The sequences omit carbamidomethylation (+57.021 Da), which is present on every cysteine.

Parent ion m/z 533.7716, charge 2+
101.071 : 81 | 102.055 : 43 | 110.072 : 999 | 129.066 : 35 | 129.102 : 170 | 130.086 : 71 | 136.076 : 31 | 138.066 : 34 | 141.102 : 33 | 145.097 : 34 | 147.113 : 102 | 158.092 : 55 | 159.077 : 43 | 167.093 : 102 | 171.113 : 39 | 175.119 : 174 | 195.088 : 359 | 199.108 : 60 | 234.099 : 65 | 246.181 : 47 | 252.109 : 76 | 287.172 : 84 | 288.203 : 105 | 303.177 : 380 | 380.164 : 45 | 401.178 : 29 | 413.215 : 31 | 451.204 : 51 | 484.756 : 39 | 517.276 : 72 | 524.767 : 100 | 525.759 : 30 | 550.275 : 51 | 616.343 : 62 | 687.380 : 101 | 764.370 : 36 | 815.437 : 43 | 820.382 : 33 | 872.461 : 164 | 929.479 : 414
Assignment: HGGQAVVDGAR [99%]
PTMs: none | Elemental formula: C43H71N17O15 | Theoretical neutral mass: 1065.5316 Da | Mass error: -2.7 ppm | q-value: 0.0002 | Protein: Uncharacterized protein (D9Q98_001400, A0A9D4TZZ6) | Residues: 265-275 | Protein's organism: Chlorella vulgaris | Precursor neutral mass: 1065.529 Da
Matched peaks: [(175.119, "y1"), (303.177, "y3"), (517.276, "y5"), (616.343, "y6"), (687.380, "y7"), (815.437, "y8"), (872.461, "y9"), (929.479, "y10"), (195.088, "b2"), (252.109, "b3"), (380.164, "b4"), (451.204, "b5"), (550.275, "b6"), (764.370, "b8"), (158.092, "y1-NH3"), (401.178, "y4-NH3"), (234.099, "b3-H2O"), (167.093, "a2"), (524.767, "precursor-H2O(2+)"), (129.066, "internal GA"), (171.113, "internal AV"), (101.071, "imm(Q)"), (110.072, "imm(H)")]

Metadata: Species of origin: Chlorella vulgaris. Recorded for this sample: material: whole cells; treatment: spark discharge; extract: pellet; time: directly processed. Cleavage enzyme: trypsin. Fragmentation: HCD; instrument: Q Exactive.